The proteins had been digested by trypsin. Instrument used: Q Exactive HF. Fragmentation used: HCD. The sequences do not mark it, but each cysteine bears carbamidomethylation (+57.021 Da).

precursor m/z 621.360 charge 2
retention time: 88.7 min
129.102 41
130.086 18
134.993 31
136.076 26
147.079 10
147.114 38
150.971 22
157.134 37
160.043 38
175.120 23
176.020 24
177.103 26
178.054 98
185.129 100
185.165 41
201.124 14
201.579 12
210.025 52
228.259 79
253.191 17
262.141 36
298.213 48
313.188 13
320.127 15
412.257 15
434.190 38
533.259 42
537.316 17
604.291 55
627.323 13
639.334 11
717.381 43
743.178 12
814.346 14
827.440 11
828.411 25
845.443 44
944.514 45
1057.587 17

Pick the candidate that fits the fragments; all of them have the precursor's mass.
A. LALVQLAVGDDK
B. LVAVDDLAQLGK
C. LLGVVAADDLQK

A, which is LALVQLAVGDDK.

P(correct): 0.99
Peaks accounted for:
m/z 129.102: y1-H2O
m/z 130.086: y1-NH3
m/z 147.114: y1
m/z 157.134: a2
m/z 185.129: b2
m/z 262.141: y2
m/z 298.213: b3
m/z 313.188: internal-QLA
m/z 412.257: internal-ALVQ
m/z 434.190: y4
m/z 533.259: y5
m/z 604.291: y6
m/z 717.381: y7
m/z 827.440: y8-H2O
m/z 828.411: y8-NH3
m/z 845.443: y8
m/z 944.514: y9
m/z 1057.587: y10